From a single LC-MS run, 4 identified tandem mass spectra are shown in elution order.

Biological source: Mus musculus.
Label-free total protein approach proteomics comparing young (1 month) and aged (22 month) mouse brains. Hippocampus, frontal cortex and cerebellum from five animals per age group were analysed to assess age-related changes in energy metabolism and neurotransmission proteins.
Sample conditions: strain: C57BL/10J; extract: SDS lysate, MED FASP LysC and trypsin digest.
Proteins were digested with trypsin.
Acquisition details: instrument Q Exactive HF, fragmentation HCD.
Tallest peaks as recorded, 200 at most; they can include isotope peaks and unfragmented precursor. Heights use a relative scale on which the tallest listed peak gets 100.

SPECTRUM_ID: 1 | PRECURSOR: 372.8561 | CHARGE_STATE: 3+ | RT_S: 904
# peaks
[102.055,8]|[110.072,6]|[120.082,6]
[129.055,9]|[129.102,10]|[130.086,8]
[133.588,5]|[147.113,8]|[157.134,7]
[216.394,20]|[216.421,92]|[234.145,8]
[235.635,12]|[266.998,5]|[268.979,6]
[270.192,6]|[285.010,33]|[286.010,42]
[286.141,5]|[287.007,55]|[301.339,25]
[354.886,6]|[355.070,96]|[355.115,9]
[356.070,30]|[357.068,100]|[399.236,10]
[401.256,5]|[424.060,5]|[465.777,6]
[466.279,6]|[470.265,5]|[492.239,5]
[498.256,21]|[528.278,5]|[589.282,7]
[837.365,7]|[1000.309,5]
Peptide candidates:
1. RLEEPEESK - probable, 90%
Fragment ions:
* 147.113 = y1
* 234.145 = y2
* 589.282 = y5
* 270.192 = b2
* 399.236 = b3
* 528.278 = b4
* 129.102 = y1-H2O
* 130.086 = y1-NH3
* 286.141 = y5-H2O^2
* 102.055 = Imm-E

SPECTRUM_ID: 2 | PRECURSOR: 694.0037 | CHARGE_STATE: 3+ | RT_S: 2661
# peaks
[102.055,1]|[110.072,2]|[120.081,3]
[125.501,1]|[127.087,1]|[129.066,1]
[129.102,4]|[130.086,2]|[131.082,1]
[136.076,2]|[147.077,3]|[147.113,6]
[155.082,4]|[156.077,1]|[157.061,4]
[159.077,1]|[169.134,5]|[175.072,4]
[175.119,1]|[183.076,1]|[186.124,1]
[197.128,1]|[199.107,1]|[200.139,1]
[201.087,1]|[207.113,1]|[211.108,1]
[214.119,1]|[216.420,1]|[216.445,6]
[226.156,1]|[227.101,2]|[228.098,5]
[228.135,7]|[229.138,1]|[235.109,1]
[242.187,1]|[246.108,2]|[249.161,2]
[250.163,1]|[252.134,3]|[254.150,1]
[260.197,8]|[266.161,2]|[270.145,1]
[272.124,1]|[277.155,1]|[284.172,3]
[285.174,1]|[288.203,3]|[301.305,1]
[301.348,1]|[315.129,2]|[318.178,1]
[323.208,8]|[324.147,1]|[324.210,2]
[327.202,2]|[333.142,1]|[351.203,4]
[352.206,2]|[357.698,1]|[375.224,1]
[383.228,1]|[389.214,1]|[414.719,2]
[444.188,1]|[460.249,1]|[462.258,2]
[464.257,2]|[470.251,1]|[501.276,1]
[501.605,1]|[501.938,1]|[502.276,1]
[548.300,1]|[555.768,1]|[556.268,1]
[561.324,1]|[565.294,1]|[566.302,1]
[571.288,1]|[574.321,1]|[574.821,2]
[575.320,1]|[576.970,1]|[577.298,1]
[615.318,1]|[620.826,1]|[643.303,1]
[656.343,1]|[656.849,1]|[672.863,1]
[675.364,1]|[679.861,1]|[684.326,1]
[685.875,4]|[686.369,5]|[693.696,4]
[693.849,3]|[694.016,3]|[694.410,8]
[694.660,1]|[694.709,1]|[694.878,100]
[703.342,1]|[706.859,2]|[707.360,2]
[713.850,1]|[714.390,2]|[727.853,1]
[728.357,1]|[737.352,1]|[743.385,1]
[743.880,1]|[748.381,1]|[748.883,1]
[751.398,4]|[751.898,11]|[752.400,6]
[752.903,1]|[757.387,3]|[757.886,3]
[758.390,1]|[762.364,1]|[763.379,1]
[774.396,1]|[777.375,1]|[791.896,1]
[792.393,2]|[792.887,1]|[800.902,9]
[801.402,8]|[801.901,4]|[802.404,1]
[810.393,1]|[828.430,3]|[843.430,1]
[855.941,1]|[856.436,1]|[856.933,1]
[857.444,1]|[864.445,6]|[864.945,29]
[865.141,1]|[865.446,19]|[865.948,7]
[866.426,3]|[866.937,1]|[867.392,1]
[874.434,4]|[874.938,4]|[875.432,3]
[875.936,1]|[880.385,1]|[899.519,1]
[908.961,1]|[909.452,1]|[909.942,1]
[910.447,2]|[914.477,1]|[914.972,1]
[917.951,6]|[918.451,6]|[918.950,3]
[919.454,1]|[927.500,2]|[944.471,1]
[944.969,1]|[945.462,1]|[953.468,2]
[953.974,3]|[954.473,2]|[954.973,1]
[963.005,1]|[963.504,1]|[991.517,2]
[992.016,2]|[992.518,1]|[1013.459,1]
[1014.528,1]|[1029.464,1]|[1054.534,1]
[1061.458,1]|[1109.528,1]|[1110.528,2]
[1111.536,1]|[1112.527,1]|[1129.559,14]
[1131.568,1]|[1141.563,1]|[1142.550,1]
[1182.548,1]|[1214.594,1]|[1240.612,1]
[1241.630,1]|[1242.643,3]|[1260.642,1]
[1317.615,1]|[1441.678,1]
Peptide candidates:
1. SSASFSTTAVSARYGHWHK - confident, 99%
Fragment ions:
* 147.113 = y1
* 284.172 = y2
* 470.251 = y3
* 1054.534 = y8
* 1141.563 = y9
* 571.288 = y9^2
* 620.826 = y10^2
* 656.343 = y11^2
* 706.859 = y12^2
* 757.387 = y13^2
* 800.902 = y14^2
* 874.434 = y15^2
* 917.951 = y16^2
* 953.468 = y17^2
* 175.072 = b2
* 246.108 = b3
* 333.142 = b4
* 737.352 = b15^2
* 129.102 = y1-H2O
* 130.086 = y1-NH3
* 266.161 = y2-H2O
* 748.381 = y13-H2O^2
* 791.896 = y14-H2O^2
* 792.393 = y14-NH3^2
* 944.471 = y17-H2O^2
* 157.061 = b2-H2O
* 228.098 = b3-H2O
* 315.129 = b4-H2O
* 147.077 = a2
* 110.072 = Imm-H
* 120.081 = Imm-F
* 136.076 = Imm-Y
* 285.174 = y2 isotope
* 656.849 = y11^2 isotope
* 707.360 = y12^2 isotope
* 748.883 = y13-H2O^2 isotope
* 757.886 = y13^2 isotope
* 758.390 = y13^2 2nd isotope
* 792.887 = y14-NH3^2 isotope
* 801.402 = y14^2 isotope
* 801.901 = y14^2 2nd isotope
* 802.404 = y14^2 3rd isotope
* 874.938 = y15^2 isotope
* 875.432 = y15^2 2nd isotope
* 875.936 = y15^2 3rd isotope
* 918.451 = y16^2 isotope
* 918.950 = y16^2 2nd isotope
* 919.454 = y16^2 3rd isotope
* 944.969 = y17-H2O^2 isotope
* 945.462 = y17-H2O^2 2nd isotope
* 953.974 = y17^2 isotope
* 954.473 = y17^2 2nd isotope
* 954.973 = y17^2 3rd isotope
Likely interfering peptide: RSTGVNVNVSDLK [z=2] - y2 260.197, y3 375.224, y4 462.258, b5 501.276, y5 561.324, b6 615.318, y6 675.364, b7 714.390, b8 828.430, b9 927.500, b10 1014.528, b11 1129.559, b12 1242.643

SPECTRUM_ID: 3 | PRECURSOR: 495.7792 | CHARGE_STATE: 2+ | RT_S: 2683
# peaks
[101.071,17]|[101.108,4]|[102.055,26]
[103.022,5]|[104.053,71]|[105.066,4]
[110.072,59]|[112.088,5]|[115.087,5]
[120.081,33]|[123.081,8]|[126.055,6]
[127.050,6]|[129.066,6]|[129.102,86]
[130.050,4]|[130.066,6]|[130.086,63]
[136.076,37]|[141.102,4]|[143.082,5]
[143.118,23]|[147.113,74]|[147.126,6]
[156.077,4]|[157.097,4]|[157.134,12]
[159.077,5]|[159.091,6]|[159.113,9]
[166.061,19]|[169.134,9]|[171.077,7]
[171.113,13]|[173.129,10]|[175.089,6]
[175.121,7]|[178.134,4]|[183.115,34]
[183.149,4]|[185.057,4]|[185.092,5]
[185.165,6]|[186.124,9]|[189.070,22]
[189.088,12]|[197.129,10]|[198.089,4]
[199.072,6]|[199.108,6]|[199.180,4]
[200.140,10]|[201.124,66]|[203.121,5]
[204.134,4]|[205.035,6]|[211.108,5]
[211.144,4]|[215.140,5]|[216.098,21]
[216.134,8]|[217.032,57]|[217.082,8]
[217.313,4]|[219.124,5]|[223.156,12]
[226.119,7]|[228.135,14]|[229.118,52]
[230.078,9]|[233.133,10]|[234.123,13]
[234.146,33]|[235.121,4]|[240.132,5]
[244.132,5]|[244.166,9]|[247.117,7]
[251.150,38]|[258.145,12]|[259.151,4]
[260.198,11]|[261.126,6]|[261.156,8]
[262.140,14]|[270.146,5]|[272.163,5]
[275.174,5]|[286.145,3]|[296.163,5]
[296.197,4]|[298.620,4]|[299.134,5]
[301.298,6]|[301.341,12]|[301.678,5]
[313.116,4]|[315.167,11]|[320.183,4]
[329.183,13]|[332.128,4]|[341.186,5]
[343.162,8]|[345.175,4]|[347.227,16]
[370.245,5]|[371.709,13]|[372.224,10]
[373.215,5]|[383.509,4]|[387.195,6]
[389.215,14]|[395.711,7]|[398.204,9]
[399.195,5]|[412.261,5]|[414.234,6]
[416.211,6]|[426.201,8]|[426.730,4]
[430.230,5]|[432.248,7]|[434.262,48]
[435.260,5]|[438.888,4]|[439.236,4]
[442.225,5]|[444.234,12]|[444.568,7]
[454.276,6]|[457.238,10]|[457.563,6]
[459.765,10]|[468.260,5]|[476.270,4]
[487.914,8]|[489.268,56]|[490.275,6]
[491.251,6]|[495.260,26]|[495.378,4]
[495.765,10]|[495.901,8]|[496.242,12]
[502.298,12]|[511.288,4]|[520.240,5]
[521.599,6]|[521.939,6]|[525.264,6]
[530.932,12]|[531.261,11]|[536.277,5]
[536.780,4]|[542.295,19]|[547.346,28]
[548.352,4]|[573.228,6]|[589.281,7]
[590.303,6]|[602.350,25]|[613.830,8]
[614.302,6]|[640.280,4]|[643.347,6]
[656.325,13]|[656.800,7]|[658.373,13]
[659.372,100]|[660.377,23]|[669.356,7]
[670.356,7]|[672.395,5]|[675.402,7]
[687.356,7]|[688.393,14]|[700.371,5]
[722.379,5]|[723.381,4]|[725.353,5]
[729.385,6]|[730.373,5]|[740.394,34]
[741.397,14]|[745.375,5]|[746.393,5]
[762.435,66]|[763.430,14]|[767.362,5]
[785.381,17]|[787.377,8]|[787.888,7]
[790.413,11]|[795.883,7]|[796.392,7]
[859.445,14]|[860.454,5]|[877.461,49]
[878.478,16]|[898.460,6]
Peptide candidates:
1. LDSQISLSK - confident, 99%
Fragment ions:
* 147.113 = y1
* 234.146 = y2
* 347.227 = y3
* 434.262 = y4
* 547.346 = y5
* 675.402 = y6
* 762.435 = y7
* 877.461 = y8
* 439.236 = y8^2
* 229.118 = b2
* 129.102 = y1-H2O
* 130.086 = y1-NH3
* 216.134 = y2-H2O
* 658.373 = y6-NH3
* 859.445 = y8-H2O
* 430.230 = y8-H2O^2
* 211.108 = b2-H2O
* 426.201 = b4-H2O
* 201.124 = a2
* 329.183 = SQI internal
* 416.211 = SQIS internal
* 101.071 = Imm-Q
* 101.108 = Imm-K
* 548.352 = y5 isotope
* 860.454 = y8-H2O isotope

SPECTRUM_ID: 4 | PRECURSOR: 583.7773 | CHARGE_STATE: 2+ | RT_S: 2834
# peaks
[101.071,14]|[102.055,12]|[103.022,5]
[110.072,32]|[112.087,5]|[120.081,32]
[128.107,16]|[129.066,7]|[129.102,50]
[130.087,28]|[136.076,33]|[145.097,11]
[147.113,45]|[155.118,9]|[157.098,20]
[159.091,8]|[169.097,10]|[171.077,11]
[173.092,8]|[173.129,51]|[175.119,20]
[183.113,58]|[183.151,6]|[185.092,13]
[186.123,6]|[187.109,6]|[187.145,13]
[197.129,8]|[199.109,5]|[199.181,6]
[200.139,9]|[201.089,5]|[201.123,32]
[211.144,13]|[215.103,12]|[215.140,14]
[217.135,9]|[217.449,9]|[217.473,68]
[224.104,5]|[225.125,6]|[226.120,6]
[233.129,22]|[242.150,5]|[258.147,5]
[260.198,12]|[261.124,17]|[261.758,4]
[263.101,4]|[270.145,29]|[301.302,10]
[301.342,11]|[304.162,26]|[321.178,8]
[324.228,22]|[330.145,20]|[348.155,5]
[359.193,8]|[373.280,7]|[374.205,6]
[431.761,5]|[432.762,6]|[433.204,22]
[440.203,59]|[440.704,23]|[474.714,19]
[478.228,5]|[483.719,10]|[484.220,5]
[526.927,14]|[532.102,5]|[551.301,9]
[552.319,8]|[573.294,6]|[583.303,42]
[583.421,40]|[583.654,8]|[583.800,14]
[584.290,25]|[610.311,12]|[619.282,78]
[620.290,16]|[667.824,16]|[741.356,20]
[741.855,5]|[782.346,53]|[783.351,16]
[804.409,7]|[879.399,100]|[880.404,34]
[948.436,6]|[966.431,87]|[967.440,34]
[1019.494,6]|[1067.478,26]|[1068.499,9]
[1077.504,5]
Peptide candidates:
1. VTSPYWEER - confident, 99%
Fragment ions:
* 175.119 = y1
* 304.162 = y2
* 433.204 = y3
* 619.282 = y4
* 782.346 = y5
* 879.399 = y6
* 440.203 = y6^2
* 966.431 = y7
* 483.719 = y7^2
* 1067.478 = y8
* 201.123 = b2
* 474.714 = y7-H2O^2
* 183.113 = b2-H2O
* 270.145 = b3-H2O
* 173.129 = a2
* 157.098 = SP-CO internal
* 185.092 = SP internal
* 233.129 = PY-CO internal
* 261.124 = PY internal
* 330.145 = SPY-H2O internal
* 348.155 = SPY internal
* 102.055 = Imm-E
* 112.087 = Imm-R-NH3
* 136.076 = Imm-Y
* 159.091 = Imm-W
* 440.704 = y6^2 isotope
* 484.220 = y7^2 isotope
* 620.290 = y4 isotope
* 783.351 = y5 isotope
* 880.404 = y6 isotope
* 967.440 = y7 isotope